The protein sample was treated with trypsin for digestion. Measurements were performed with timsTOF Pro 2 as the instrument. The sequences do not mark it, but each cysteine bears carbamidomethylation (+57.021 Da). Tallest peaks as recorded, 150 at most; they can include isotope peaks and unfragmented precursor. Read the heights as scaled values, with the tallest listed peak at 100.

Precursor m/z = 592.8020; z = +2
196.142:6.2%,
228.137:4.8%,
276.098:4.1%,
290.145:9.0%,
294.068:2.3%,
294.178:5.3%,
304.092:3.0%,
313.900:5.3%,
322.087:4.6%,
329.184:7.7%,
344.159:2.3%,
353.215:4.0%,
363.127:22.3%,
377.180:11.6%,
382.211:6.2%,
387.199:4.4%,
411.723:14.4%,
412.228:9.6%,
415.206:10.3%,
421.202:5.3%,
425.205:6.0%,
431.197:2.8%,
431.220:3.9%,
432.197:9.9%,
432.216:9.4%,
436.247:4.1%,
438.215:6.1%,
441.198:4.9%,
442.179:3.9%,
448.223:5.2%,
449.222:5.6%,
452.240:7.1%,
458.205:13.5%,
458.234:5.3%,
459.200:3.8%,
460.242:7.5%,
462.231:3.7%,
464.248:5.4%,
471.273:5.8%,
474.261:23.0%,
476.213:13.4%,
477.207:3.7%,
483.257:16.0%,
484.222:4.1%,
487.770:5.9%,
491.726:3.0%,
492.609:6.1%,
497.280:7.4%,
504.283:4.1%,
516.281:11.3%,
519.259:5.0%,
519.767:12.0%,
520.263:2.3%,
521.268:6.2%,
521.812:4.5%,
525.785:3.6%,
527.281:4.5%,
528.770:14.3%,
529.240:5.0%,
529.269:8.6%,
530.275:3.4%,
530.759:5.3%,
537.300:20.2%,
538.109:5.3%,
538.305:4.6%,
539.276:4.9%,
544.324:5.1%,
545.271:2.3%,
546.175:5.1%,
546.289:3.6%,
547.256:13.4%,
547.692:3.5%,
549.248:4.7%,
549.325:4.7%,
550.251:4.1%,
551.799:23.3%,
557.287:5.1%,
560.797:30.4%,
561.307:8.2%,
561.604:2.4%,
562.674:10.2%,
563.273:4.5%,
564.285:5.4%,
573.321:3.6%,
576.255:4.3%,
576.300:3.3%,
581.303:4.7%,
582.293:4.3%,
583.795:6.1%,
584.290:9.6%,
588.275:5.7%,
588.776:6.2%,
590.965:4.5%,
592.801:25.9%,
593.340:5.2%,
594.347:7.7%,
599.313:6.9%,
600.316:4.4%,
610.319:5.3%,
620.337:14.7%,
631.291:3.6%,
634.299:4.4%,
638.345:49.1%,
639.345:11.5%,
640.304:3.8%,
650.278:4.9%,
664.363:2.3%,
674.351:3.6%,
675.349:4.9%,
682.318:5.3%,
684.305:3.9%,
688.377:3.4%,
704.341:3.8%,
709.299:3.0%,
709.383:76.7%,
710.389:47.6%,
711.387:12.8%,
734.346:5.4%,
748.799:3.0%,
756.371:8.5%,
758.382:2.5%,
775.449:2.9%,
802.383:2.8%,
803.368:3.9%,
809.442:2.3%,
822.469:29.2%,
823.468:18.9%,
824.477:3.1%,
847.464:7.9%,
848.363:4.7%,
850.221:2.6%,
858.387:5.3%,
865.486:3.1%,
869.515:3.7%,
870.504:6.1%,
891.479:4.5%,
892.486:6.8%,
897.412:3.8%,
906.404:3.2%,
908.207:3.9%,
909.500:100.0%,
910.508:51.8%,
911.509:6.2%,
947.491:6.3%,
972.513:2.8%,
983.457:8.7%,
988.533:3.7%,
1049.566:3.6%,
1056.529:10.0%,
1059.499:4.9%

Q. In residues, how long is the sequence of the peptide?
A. 12 amino acid residues.

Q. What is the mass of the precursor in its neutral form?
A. Computed: 1183.589 Da. Method: (m/z − 1.00728) × 2.

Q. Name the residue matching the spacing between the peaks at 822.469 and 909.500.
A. A difference of 87.031 is observed; it matches serine (S), residue mass 87.032.

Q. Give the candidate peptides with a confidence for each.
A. AGM(+15.99)SLATTAFAK 99%

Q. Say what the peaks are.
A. 436.25 (y_4) | 537.30 (y_5) | 638.35 (y_6) | 709.38 (y_7) | 822.47 (y_8) | 909.50 (y_9) | 1056.53 (y_10) | 528.77 (y_10(2+)) | 557.29 (y_11(2+)) | 276.10 (b_3) | 363.13 (b_4) | 476.21 (b_5) | 547.26 (b_6) | 620.34 (y_6-H2O) | 891.48 (y_9-H2O) | 892.49 (y_9-NH3) | 519.77 (y_10-H2O(2+)) | 458.21 (b_5-H2O) | 529.24 (b_6-H2O) | 802.38 (b_9-H2O) | 519.26 (a_6) | 560.80 (precursor-CH4SO(2+)) | 583.80 (precursor-H2O(2+)) | 584.29 (precursor-NH3(2+)) | 592.80 (precursor(2+)) | 520.26 (a_6 13C) | 529.27 (y_10(2+) 13C) | 538.31 (y_5 13C) | 639.35 (y_6 13C) | 710.39 (y_7 13C) | 711.39 (y_7 13C2) | 823.47 (y_8 13C) | 824.48 (y_8 13C2) | 910.51 (y_9 13C) | 911.51 (y_9 13C2)

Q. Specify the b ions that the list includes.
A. b3, b4, b5 and b6.

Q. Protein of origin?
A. Minor tail protein (5, Q9B0B6), residues 2 to 13.

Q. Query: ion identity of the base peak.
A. The peak at m/z 909.500 is y_9: the last 9 residues (SLATTAFAK), charge 1+.

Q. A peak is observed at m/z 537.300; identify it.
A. m/z: 537.300 | Ion: y_5 | Description: the last 5 residues (TAFAK), charge 1+